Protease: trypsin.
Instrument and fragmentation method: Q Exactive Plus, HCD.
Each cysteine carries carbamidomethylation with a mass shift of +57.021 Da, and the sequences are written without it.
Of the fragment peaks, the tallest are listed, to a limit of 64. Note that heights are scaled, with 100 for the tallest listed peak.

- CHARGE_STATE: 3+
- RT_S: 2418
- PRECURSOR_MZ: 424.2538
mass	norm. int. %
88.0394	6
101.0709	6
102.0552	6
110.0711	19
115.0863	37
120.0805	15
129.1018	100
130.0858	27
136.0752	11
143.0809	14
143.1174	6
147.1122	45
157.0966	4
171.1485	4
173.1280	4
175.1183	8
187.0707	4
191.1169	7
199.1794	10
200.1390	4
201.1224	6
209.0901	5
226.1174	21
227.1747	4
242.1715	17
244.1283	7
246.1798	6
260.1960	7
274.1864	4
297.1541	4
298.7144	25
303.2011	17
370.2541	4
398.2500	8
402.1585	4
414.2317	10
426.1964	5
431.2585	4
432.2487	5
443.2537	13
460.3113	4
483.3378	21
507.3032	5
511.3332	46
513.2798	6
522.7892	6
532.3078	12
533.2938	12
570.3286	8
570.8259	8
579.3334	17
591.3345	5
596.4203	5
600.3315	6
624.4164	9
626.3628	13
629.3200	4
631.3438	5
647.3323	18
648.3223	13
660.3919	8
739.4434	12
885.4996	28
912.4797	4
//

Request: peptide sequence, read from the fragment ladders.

The precursor m/z of 424.2538 at charge 3+ translates to a neutral mass of 1269.740 Da.

Reading the y ions from the C-terminus, with water plus a proton (19.018) as the start:
y1 147.1122: +128.0944 = K
y2 246.1798: +99.0676 = V
y3 303.2011: +57.0213 = G
y4 431.2585: +128.0574 = Q
y5 532.3078: +101.0493 = T
y6 647.3323: +115.0245 = D
Delta mass, final y ion to intact peptide (MH+): 623.41 = a stretch of undetermined residues

Reading the b ions from the N-terminus, with a proton (1.007) as the start:
b2 227.1747: +226.1674 = maybe L/I + L/I
b? 511.3332: +284.1585 = perhaps Q + R (order unknown)
b? 624.4164: +113.0832 = L/I
b? 739.4434: +115.0270 = D

Partial sequence: [gap 226.1674][gap 284.1585]LDTQGVK. Each L may be isoleucine.

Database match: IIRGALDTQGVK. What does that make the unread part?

226.1674: II, 226.168 by calculation
284.1585: RGA, 284.160 by calculation
Whole peptide: calculated 1269.740 Da, measured 1269.740.

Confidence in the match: very high
Peak identities: 88.0394 (imm. D), 101.0709 (imm. Q), 129.1018 (y(1)-H2O), 130.0858 (y(1)-NH3), 147.1122 (y(1)), 199.1794 (a(2)), 227.1747 (b(2)), 246.1798 (y(2)), 303.2011 (y(3)), 398.2500 (internal IRGA), 402.1585 (internal DTQG), 414.2317 (y(4)-NH3), 431.2585 (y(4)), 483.3378 (a(5)), 511.3332 (b(5)), 522.7892 (y(10)^2), 532.3078 (y(5)), 570.3286 (y(11)-H2O^2), 570.8259 (y(11)-H2O^2+i), 579.3334 (y(11)^2), 596.4203 (a(6)), 624.4164 (b(6)), 629.3200 (y(6)-H2O), 647.3323 (y(6)), 739.4434 (b(7))